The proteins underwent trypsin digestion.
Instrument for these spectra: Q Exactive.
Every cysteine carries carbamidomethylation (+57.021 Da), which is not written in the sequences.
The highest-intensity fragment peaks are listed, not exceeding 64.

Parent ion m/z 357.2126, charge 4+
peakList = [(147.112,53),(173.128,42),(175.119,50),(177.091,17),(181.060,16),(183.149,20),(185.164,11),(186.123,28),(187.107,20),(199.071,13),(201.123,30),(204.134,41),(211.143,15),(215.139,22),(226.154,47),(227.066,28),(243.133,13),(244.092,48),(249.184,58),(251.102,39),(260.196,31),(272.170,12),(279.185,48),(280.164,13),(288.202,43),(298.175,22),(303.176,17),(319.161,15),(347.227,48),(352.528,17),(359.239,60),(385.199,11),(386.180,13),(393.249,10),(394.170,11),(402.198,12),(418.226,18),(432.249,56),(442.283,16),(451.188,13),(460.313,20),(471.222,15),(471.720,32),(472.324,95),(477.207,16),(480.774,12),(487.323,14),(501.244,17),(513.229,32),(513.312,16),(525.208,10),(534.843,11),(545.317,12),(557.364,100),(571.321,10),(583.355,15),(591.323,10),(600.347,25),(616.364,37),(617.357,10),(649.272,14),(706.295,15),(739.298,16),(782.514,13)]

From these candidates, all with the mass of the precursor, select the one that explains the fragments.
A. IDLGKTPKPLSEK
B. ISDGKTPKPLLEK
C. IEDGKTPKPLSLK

(C)

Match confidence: 0.99
Fragment matches: y1+ (147.112), a2+ (215.139), b2+ (243.133), y2+ (260.196), y5++ (279.185), PLS-H2O internal (280.164), PLS internal (298.175), y3+ (347.227), DGKT internal (402.198), y8++ (442.283), y4+ (460.313), y10++ (534.843), y5+ (557.364), y11-H2O++ (583.355), y7+ (782.514)